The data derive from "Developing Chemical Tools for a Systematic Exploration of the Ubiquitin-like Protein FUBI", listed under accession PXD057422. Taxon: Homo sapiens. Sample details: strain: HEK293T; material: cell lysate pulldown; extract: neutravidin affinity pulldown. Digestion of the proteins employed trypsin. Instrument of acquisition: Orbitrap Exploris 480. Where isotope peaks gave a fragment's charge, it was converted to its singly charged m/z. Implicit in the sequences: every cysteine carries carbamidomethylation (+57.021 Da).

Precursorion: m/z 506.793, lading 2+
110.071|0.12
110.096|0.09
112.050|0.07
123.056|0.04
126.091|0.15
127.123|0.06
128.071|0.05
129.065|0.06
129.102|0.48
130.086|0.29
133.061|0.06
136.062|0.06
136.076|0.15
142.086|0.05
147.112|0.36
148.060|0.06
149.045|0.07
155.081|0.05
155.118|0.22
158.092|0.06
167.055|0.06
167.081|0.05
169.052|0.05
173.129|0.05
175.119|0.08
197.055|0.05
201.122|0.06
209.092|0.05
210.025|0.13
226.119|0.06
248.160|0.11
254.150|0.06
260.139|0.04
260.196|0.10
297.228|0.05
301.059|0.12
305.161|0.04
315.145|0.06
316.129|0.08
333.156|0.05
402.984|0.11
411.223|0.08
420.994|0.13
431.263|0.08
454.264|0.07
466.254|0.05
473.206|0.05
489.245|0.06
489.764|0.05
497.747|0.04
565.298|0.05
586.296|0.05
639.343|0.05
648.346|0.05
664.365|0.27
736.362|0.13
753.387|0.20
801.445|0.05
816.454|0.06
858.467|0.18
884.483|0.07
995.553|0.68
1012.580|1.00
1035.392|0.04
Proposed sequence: (+26)-KGLEQGNLK [0.90]
Modifications: an acetaldehyde adduct on the N-terminus | Bond coverage: 7 of 8 | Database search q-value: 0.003 | Source protein: Ubiquitin carboxyl-terminal hydrolase 16 (USP16, Q9Y5T5) | Organism: Homo sapiens | Precursor neutral mass: 1011.571 Da
Peaks accounted for: 147.112 (y1+); 260.196 (y2+); 431.263 (y4+); 801.445 (y7+); 858.467 (y8+); 155.118 (b1+); 454.264 (b4+); 639.343 (b6+); 753.387 (b7+); 129.102 (y1-H2O+); 130.086 (y1-NH3+); 565.298 (b5-NH3+); 736.362 (b7-NH3+); 127.123 (a1+); 297.228 (a3+); 1012.580 (parent+)